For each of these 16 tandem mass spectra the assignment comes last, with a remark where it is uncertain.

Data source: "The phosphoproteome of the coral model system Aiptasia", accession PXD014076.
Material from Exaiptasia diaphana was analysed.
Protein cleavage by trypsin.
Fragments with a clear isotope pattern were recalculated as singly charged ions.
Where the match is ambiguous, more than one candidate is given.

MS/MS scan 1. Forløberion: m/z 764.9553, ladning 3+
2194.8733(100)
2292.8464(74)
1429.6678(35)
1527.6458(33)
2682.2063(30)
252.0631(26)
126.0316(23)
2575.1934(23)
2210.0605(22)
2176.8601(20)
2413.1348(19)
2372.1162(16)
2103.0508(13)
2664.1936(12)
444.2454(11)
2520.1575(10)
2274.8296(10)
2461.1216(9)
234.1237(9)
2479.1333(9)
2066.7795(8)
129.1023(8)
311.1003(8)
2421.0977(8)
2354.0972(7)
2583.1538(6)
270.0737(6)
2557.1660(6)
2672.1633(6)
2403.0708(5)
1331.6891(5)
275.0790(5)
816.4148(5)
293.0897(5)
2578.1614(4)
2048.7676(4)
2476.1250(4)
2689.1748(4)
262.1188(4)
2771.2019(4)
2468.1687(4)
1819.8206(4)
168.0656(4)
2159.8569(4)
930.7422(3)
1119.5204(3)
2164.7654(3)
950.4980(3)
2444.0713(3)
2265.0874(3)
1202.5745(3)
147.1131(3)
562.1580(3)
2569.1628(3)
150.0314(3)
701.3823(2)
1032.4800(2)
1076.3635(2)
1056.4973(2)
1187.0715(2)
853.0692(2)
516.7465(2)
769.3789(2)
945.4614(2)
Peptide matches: none found

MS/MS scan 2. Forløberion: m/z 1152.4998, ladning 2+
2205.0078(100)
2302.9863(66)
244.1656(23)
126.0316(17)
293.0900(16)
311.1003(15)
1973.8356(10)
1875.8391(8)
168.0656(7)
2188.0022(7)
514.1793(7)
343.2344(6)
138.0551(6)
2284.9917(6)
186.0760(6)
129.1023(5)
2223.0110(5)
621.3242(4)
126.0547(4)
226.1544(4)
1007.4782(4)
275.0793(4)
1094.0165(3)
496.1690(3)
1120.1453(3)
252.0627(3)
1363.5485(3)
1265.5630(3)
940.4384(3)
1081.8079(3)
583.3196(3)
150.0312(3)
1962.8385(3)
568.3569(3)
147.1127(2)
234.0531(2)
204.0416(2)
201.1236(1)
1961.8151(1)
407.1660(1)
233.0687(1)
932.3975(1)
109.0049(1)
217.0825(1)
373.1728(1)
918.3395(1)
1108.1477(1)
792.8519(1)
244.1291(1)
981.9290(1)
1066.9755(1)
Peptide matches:
* TVEPRPESGS(ph)QDFGDYDVPK picked at isotope +1 (50%)
* TVEPRPES(ph)GSQDFGDYDVPK picked at isotope +1 (40%)
Positional isomers that this scan does not fully resolve.
Fragment annotation (top candidate): y1-H2O at 129.1023 | y1 at 147.1127 | b2 at 201.1236 | y2-H2O at 226.1544 | y2 at 244.1656 | y3 at 343.2344 | b5 at 583.3196 | y5 at 621.3242 | b15-H3PO4²⁺ at 792.8519 | y8 at 940.4384 | b12 at 1363.5485 | y17-H3PO4 at 1875.8391 | y17 at 1973.8356 | precursor at 2302.9863

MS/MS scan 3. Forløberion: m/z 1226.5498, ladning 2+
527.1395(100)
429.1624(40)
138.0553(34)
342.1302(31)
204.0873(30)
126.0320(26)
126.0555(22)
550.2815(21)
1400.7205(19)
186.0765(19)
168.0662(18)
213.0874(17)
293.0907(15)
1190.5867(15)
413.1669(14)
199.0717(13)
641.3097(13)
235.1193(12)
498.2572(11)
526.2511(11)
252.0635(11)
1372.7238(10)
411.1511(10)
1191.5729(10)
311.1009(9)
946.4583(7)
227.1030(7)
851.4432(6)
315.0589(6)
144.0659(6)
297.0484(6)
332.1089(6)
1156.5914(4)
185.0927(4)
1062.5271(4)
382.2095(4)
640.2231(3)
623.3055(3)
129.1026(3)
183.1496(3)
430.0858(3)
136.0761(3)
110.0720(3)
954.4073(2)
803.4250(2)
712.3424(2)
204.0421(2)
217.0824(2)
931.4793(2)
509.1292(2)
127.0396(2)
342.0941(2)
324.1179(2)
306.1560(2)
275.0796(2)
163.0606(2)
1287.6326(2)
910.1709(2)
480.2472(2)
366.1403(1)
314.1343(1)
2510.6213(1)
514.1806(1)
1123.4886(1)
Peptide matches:
* MLPHAPGVQMQPIPEDALPDES(ph) (99%)
Fragment annotation: Imm-H at 110.0720 | y2-H3PO4 at 217.0824 | y2-H2O at 297.0484 | internal PHA at 306.1560 | y2 at 315.0589 | internal PED-H2O at 324.1179 | y3-H3PO4 at 332.1089 | internal PED at 342.1302 | internal PGVQ at 382.2095 | internal PEDA at 413.1669 | y4-H3PO4 at 429.1624 | y3 at 430.0858 | y4-H2O at 509.1292 | internal PEDAL at 526.2511 | y4 at 527.1395 | b5 at 550.2815 | internal PIPEDA at 623.3055 | y5 at 640.2231 | internal PGVQMQ at 641.3097 | b8 at 803.4250 | b9 at 931.4793 | y9-H3PO4 at 954.4073 | b10 at 1062.5271 | b11 at 1190.5867 | b12 at 1287.6326 | a13 at 1372.7238 | b13 at 1400.7205

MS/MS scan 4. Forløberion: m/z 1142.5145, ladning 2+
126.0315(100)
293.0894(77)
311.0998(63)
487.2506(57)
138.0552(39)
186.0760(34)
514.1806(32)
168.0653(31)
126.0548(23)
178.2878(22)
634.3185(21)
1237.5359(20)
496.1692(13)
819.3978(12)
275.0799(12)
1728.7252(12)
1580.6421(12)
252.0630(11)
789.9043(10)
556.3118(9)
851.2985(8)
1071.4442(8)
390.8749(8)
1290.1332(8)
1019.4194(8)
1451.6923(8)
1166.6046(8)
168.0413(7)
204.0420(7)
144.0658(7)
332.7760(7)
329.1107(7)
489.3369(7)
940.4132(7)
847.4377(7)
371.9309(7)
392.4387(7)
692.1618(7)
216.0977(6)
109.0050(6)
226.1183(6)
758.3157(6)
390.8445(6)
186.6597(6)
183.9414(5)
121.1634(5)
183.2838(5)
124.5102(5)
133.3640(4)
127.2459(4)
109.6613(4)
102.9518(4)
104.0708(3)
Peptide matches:
* LNTNIFDNNDSTDGQFPQDK picked at isotope +1 (90%)
Fragment annotation: y4 at 487.2506 | b5 at 556.3118 | y5 at 634.3185 | y7 at 819.3978 | y11 at 1237.5359 | y14 at 1580.6421

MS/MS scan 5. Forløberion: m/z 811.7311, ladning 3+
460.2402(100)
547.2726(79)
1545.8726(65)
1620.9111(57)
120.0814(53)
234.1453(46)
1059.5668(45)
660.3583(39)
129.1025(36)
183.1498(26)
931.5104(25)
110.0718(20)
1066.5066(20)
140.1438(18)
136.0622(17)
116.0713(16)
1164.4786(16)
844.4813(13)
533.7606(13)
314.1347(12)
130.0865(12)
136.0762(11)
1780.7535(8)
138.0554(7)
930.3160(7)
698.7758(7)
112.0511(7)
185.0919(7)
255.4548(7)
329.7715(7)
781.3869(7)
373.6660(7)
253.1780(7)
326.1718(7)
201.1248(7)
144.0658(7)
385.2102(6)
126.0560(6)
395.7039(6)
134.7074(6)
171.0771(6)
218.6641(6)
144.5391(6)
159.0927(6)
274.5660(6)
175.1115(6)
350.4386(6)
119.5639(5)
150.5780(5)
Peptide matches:
* DS(ph)PVDKVIDDPLGASALLSPESK (90%)
Fragment annotation: y1-H2O at 129.1025 | y1-NH3 at 130.0865 | internal SP at 185.0919 | internal LS at 201.1248 | y2 at 234.1453 | internal SPE at 314.1347 | internal DPL at 326.1718 | y4 at 460.2402 | b10-H3PO4²⁺ at 533.7606 | y5 at 547.2726 | y6 at 660.3583 | y8 at 844.4813 | y9 at 931.5104 | y11 at 1059.5668 | b10-H3PO4 at 1066.5066 | b10 at 1164.4786

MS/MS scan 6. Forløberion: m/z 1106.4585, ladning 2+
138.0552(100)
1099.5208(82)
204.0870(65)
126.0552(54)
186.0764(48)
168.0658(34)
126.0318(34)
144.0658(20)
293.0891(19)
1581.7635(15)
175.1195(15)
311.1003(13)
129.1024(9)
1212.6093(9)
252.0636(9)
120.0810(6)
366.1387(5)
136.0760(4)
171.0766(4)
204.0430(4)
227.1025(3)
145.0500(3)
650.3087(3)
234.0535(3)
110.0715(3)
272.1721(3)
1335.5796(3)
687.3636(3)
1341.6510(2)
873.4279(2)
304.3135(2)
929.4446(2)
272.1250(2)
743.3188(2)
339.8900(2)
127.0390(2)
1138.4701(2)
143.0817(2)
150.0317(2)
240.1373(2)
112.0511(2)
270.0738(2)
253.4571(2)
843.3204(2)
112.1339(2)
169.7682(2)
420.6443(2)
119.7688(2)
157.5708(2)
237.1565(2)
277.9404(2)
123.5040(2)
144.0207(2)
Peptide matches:
* ANS(ph)TDDWEIPEGEVQMGPR picked at isotope +1 (45%)
* ANST(ph)DDWEIPEGEVQMGPR picked at isotope +1 (40%)
Positional isomers that this scan does not fully resolve.
Fragment annotation (top candidate): y1 at 175.1195 | y2 at 272.1721 | y6 at 687.3636 | y8 at 873.4279 | y10 at 1099.5208 | y11 at 1212.6093 | y12 at 1341.6510

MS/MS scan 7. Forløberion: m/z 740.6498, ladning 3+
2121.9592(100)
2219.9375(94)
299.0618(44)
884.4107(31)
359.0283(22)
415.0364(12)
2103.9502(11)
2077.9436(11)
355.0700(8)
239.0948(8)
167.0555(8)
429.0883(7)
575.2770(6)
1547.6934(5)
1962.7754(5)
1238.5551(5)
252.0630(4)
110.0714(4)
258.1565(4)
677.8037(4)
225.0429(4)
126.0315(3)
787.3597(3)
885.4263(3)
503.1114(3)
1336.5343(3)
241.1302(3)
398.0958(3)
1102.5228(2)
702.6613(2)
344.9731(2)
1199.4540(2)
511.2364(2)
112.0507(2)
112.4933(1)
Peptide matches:
* TRPTS(ph)QDFADHPPDLRDGD (55%)
* TRPT(ph)SQDFADHPPDLRDGD (35%)
Positional isomers that this scan does not fully resolve.
Fragment annotation (top candidate): Imm-H at 110.0714 | b2-NH3 at 241.1302 | b2 at 258.1565 | y9²⁺ at 511.2364 | y5 at 575.2770 | y12²⁺ at 677.8037 | y7 at 787.3597 | y8 at 884.4107 | b10 at 1199.4540 | b11-H3PO4 at 1238.5551 | b11 at 1336.5343 | b14-H3PO4 at 1547.6934 | y17 at 1962.7754 | precursor at 2219.9375

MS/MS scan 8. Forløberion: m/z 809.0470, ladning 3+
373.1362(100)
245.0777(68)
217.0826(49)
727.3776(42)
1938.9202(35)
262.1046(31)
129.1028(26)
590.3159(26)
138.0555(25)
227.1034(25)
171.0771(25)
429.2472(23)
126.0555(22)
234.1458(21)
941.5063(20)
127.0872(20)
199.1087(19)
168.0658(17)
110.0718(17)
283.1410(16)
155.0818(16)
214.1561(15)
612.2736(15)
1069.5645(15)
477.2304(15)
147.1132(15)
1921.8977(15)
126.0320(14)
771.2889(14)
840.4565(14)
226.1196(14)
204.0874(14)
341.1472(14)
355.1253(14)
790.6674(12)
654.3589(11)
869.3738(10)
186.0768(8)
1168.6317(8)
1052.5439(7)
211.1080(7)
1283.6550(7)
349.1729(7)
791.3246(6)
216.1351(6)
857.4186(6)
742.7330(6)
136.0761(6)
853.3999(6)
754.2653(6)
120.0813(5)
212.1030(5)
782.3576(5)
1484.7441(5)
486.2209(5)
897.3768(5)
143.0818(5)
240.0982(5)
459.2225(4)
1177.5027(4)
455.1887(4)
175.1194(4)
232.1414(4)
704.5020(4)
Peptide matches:
* DEQIPENNSNDVQTLHLQDSK picked at isotope +1 (90%)
Fragment annotation: Imm-H at 110.0718 | y1-H2O at 129.1028 | y1 at 147.1132 | internal PE-CO at 199.1087 | y2-H2O at 216.1351 | a2 at 217.0826 | internal PE at 227.1034 | y2 at 234.1458 | b2 at 245.0777 | internal PEN at 341.1472 | y3 at 349.1729 | b3-H2O at 355.1253 | b3 at 373.1362 | internal PENN at 455.1887 | y4-H2O at 459.2225 | y4 at 477.2304 | b4 at 486.2209 | y5 at 590.3159 | y6 at 727.3776 | y7 at 840.4565 | y8 at 941.5063 | y9-NH3 at 1052.5439 | y9 at 1069.5645 | y10 at 1168.6317 | y11 at 1283.6550 | y13 at 1484.7441 | y17-NH3 at 1921.8977 | y17 at 1938.9202

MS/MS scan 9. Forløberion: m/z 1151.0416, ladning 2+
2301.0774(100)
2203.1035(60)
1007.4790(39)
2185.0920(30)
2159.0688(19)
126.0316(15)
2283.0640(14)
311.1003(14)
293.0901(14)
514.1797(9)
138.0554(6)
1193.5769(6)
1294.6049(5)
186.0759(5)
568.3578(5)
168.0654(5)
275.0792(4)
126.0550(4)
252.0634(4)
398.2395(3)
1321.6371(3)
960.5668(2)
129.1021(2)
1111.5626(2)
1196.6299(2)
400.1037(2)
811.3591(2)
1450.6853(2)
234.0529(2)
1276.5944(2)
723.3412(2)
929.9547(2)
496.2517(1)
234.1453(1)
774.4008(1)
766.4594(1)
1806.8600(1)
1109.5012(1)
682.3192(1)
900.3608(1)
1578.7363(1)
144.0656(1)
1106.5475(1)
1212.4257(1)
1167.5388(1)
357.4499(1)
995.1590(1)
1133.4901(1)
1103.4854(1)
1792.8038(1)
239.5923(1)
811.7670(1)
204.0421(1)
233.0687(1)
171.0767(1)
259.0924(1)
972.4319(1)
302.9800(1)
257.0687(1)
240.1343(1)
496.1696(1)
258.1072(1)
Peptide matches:
* KT(ph)SVNLQQ(deam)QSVPVEGESYAR (80%)
Fragment annotation: b2-NH3 at 293.0901 | b4-H3PO4 at 398.2395 | y4 at 496.2517 | y6 at 682.3192 | b6 at 723.3412 | y7 at 811.3591 | y9 at 1007.4790 | y10 at 1106.5475 | y11 at 1193.5769 | b11-H3PO4 at 1196.6299 | b11-H2O at 1276.5944 | b11 at 1294.6049 | y12 at 1321.6371 | y13 at 1450.6853 | y14 at 1578.7363 | precursor at 2301.0774

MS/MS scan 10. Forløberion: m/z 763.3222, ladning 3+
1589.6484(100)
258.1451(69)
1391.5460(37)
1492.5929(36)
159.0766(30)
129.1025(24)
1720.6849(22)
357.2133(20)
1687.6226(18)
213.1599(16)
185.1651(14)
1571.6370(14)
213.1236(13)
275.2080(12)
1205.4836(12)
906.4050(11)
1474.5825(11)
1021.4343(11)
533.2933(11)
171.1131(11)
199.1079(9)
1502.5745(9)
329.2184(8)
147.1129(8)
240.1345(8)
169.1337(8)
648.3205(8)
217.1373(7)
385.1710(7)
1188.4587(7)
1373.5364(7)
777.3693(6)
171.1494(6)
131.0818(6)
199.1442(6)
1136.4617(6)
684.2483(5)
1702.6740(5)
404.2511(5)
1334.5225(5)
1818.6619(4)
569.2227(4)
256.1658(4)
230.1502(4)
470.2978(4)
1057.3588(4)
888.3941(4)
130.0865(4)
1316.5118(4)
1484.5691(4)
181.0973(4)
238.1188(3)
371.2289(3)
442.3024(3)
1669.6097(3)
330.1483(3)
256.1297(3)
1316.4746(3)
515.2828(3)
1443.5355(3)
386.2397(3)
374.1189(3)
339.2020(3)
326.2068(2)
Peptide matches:
* TGVVIMPTGES(ph)DDEEDEEKK (98%)
Fragment annotation: y1-H2O at 129.1025 | y1-NH3 at 130.0865 | a2 at 131.0818 | y1 at 147.1129 | b2 at 159.0766 | internal PT-CO at 171.1131 | internal VV-CO at 171.1494 | internal PT-H2O at 181.0973 | internal VI-CO at 185.1651 | internal PT at 199.1079 | internal VV at 199.1442 | internal VI at 213.1599 | a3 at 230.1502 | internal PTG-H2O at 238.1188 | b3-H2O at 240.1345 | internal PTG at 256.1297 | internal GVV at 256.1658 | b3 at 258.1451 | y2 at 275.2080 | a4 at 329.2184 | internal MPT at 330.1483 | b4-H2O at 339.2020 | b4 at 357.2133 | internal DEE at 374.1189 | internal PTGE at 385.1710 | y3-H2O at 386.2397 | y3 at 404.2511 | a5 at 442.3024 | b5 at 470.2978 | y4-H2O at 515.2828 | y4 at 533.2933 | y5 at 648.3205 | y6 at 777.3693 | y7-H2O at 888.3941 | y7 at 906.4050 | y8 at 1021.4343 | y9 at 1136.4617 | y10-H3PO4 at 1205.4836 | y11-H3PO4 at 1334.5225 | y12-H3PO4 at 1391.5460 | y13-H3PO4 at 1492.5929 | y14-H3PO4 at 1589.6484 | y14-H2O at 1669.6097 | y14 at 1687.6226 | y15-H3PO4 at 1720.6849 | y15 at 1818.6619

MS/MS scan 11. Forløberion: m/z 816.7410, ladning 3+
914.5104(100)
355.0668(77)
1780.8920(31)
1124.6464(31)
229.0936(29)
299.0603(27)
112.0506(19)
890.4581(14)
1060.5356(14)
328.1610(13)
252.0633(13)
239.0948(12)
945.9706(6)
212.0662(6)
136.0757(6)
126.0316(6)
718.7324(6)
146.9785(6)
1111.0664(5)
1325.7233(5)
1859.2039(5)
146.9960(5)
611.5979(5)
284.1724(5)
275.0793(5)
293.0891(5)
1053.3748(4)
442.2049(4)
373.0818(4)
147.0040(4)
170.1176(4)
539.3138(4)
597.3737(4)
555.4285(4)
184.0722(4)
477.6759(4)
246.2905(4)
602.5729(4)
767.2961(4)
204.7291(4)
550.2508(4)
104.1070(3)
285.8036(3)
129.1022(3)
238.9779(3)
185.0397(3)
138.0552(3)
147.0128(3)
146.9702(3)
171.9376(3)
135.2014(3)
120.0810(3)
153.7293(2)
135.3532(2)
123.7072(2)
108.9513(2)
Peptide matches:
* NNVNVQPNENNSPIPGYLSLHK (90%)
Fragment annotation: y1-H2O at 129.1022 | Imm-Y at 136.0757 | b2-NH3 at 212.0662 | b2 at 229.0936 | y2 at 284.1724 | b3 at 328.1610 | b4 at 442.2049 | y5 at 597.3737 | y16²⁺ at 890.4581 | y8 at 914.5104 | y17-NH3²⁺ at 945.9706 | y10 at 1124.6464 | y12 at 1325.7233

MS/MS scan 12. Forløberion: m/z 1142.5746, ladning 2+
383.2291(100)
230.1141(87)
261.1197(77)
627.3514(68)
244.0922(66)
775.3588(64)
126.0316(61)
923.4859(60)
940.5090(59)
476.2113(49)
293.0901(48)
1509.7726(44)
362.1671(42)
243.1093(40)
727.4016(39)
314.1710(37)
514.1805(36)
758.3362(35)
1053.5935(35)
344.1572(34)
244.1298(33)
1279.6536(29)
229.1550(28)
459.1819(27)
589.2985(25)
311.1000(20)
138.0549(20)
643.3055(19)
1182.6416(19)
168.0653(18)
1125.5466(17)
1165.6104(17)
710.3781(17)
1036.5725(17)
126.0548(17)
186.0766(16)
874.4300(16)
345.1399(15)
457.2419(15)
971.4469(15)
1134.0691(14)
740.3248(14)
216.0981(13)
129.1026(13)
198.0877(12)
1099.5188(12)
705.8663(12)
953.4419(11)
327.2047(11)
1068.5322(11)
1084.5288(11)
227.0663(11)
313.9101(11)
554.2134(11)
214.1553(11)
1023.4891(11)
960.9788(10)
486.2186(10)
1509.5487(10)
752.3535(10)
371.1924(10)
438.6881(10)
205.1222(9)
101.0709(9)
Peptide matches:
* QLEDKINVLENNVGELNTQN (99%)
Fragment annotation: a1 at 101.0709 | internal NT-H2O at 198.0877 | a2 at 214.1553 | internal NT at 216.0981 | internal TQ at 230.1141 | y2-H2O at 243.1093 | y2-NH3 at 244.0922 | internal DK at 244.1298 | y2 at 261.1197 | internal INV at 327.2047 | y3-H2O at 344.1572 | y3-NH3 at 345.1399 | y3 at 362.1671 | b3 at 371.1924 | internal LNTQ at 457.2419 | y4-NH3 at 459.1819 | y4 at 476.2113 | b4 at 486.2186 | y5 at 589.2985 | b12²⁺ at 705.8663 | b6-NH3 at 710.3781 | b6 at 727.4016 | y7-NH3 at 758.3362 | y7 at 775.3588 | y8 at 874.4300 | b8-NH3 at 923.4859 | b8 at 940.5090 | y9-NH3 at 971.4469 | b9-NH3 at 1036.5725 | b9 at 1053.5935 | precursor-NH3²⁺ at 1134.0691 | b10-NH3 at 1165.6104 | b10 at 1182.6416 | b11-NH3 at 1279.6536

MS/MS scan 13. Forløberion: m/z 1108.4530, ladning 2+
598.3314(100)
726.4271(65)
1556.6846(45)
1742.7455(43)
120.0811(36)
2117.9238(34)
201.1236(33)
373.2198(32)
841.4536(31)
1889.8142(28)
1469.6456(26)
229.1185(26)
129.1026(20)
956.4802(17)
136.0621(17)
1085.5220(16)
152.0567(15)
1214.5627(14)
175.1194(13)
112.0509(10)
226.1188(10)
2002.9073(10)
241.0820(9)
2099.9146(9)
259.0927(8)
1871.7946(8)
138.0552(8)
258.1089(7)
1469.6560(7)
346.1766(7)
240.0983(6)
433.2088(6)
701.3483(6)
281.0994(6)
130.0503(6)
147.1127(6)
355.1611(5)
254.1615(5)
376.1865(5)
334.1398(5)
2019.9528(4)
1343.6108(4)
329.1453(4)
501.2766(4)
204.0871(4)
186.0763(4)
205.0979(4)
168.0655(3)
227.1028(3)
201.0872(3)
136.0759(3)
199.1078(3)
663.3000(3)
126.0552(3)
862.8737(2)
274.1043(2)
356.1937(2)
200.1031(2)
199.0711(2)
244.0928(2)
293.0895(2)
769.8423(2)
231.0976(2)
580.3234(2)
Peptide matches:
* DLFGESGS(ph)EEEDDKPQPTR (80%)
* DLFGES(ph)GSEEEDDKPQPTR (20%)
Positional isomers that this scan does not fully resolve.
Fragment annotation (top candidate): Imm-F at 120.0811 | y1 at 175.1194 | internal PT at 199.1078 | a2 at 201.1236 | internal FG at 205.0979 | internal PQ at 226.1188 | b2 at 229.1185 | internal EE-CO at 231.0976 | internal EE-H2O at 241.0820 | internal EE at 259.0927 | internal GES at 274.1043 | internal FGE at 334.1398 | y3-NH3 at 356.1937 | y3 at 373.2198 | b3 at 376.1865 | b4 at 433.2088 | y4 at 501.2766 | y5-H2O at 580.3234 | y5 at 598.3314 | y11-H2O²⁺ at 663.3000 | y6 at 726.4271 | y7 at 841.4536 | y8 at 956.4802 | y9 at 1085.5220 | y10 at 1214.5627 | y11 at 1343.6108 | y13-H3PO4 at 1469.6456 | y14-H3PO4 at 1556.6846 | y16-H3PO4 at 1742.7455 | y17-H3PO4 at 1889.8142 | y18-H3PO4 at 2002.9073

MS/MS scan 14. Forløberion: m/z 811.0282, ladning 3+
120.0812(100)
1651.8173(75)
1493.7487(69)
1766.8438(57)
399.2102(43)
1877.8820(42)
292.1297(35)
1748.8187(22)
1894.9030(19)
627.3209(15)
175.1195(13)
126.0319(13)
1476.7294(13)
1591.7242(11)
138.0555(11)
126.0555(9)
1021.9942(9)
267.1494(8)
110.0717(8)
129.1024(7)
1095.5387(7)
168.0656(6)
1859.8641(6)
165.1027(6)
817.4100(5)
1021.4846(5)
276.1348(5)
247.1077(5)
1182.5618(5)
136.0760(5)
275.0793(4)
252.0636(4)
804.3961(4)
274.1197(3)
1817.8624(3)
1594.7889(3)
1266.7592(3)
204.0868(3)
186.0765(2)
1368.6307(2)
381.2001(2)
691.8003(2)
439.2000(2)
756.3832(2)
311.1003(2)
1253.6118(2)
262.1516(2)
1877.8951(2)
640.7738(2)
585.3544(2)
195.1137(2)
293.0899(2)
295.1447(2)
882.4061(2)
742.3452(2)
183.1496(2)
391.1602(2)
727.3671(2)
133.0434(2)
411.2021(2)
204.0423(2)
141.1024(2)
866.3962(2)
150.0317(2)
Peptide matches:
* SGFFQDGTPLTGSRAS(ph)DLDHSR (75%)
* SGFFQDGTPLTGS(ph)RASDLDHSR (25%)
Positional isomers that this scan does not fully resolve.
Fragment annotation (top candidate): Imm-H at 110.0717 | Imm-F at 120.0812 | y1 at 175.1195 | y2 at 262.1516 | internal FF-CO at 267.1494 | b3-H2O at 274.1197 | internal FQ at 276.1348 | b3 at 292.1297 | internal FF at 295.1447 | y3-H2O at 381.2001 | internal FQD at 391.1602 | y3 at 399.2102 | a4 at 411.2021 | b4 at 439.2000 | y5 at 627.3209 | y11²⁺ at 640.7738 | y6 at 742.3452 | y16-H2O²⁺ at 866.3962 | y8-H3PO4 at 882.4061 | y19-H3PO4²⁺ at 1021.4846 | y19-H3PO4²⁺ 13C at 1021.9942 | y11-H3PO4 at 1182.5618 | y14-H3PO4 at 1493.7487 | y14 at 1591.7242 | y15-H3PO4 at 1594.7889 | y16-H3PO4 at 1651.8173 | y17-H3PO4 at 1766.8438 | y18-H3PO4 at 1894.9030

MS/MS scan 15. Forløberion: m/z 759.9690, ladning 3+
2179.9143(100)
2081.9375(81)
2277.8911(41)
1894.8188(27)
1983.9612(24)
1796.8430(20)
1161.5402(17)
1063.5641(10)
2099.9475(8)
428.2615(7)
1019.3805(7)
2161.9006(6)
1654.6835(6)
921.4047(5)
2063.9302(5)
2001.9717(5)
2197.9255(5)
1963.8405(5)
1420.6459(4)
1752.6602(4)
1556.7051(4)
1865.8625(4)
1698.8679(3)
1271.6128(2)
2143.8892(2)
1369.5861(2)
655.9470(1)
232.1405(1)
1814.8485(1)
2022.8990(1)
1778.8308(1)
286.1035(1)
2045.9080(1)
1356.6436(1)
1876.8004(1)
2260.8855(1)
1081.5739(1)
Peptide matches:
* SES(ph)PPRSES(ph)PPRSES(ph)PVGR (45%)
* S(ph)ESPPRSES(ph)PPRSES(ph)PVGR (20%)
* SES(ph)PPRSES(ph)PPRS(ph)ESPVGR (5%)
* SES(ph)PPRS(ph)ESPPRSES(ph)PVGR (5%)
Positional isomers that this scan does not fully resolve.
Fragment annotation (top candidate): y2 at 232.1405 | b3-H3PO4 at 286.1035 | y4 at 428.2615 | b9-H3PO4 at 1019.3805 | y10-H3PO4 at 1063.5641 | y10 at 1161.5402 | b12-H3PO4 at 1369.5861 | b15-H3PO4 at 1752.6602 | y16-H3PO4 at 1796.8430 | y16-H2O at 1876.8004 | y16 at 1894.8188 | y17-H3PO4 at 1963.8405 | precursor at 2277.8911

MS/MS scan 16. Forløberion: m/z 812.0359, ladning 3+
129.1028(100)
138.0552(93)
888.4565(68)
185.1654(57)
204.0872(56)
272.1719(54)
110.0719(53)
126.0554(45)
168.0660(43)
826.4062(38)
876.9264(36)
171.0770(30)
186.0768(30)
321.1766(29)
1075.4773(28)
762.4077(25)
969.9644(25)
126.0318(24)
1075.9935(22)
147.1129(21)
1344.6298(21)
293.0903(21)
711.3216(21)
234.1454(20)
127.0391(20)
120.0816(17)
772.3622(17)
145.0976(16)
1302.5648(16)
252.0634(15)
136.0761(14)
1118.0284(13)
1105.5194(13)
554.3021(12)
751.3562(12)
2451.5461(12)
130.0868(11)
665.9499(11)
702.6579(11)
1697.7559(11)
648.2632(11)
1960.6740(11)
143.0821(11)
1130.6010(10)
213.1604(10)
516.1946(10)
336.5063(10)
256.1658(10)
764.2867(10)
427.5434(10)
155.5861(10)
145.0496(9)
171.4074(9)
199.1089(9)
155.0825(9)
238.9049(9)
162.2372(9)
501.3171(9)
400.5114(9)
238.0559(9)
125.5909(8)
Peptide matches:
* VLS(ph)DGGATGHIDNSVSRPMHSSK picked at isotope +2 (90%)
Fragment annotation: Imm-H at 110.0719 | y1-H2O at 129.1028 | y1-NH3 at 130.0868 | y1 at 147.1129 | a2 at 185.1654 | b2 at 213.1604 | y2 at 234.1454 | y3 at 321.1766 | y15²⁺ at 826.4062 | y16²⁺ at 876.9264 | b12-H3PO4 at 1105.5194 | y22-H3PO4²⁺ at 1118.0284 | y12 at 1344.6298